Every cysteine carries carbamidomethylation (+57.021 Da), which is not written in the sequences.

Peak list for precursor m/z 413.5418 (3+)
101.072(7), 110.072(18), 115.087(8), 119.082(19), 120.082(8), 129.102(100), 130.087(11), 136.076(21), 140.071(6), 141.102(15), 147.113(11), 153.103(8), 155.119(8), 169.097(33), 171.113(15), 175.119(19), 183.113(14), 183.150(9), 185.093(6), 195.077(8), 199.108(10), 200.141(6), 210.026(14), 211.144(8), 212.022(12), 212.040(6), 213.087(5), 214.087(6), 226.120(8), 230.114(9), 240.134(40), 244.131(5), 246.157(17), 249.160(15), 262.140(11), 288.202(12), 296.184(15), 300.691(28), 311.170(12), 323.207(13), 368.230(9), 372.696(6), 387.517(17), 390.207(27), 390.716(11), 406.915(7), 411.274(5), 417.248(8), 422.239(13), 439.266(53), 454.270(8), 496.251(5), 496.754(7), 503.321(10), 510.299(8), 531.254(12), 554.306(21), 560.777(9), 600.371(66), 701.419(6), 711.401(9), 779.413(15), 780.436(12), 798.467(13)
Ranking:
- TQETPQHELR | 99%
Mods: none
Molecular formula: C51H83N17O19
Calculated monoisotopic mass: 1237.6051 Da
Explained intensity: 16%
From protein: Type II toxin-antitoxin system RelE/ParE family toxin (BTH_I3275, Q2STI1)
Species: Burkholderia thailandensis
Neutral mass: 1237.604 Da
Labelled peaks: [(390.21, "y6 2+"), (554.31, "y4"), (175.12, "y1"), (110.07, "imm H"), (779.41, "y6"), (288.20, "y2"), (560.78, "y9-NH3 2+"), (230.11, "b2"), (417.25, "y3"), (101.07, "imm Q"), (496.25, "y8-H2O 2+"), (213.09, "b2-NH3")]

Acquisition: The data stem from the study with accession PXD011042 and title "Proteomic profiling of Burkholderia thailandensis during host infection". The study's record names Homo sapiens and Burkholderia thailandensis. The sample: extract: total lysate (input); fraction: gel band 10. Enzyme: trypsin. The instrument in this experiment was Q Exactive.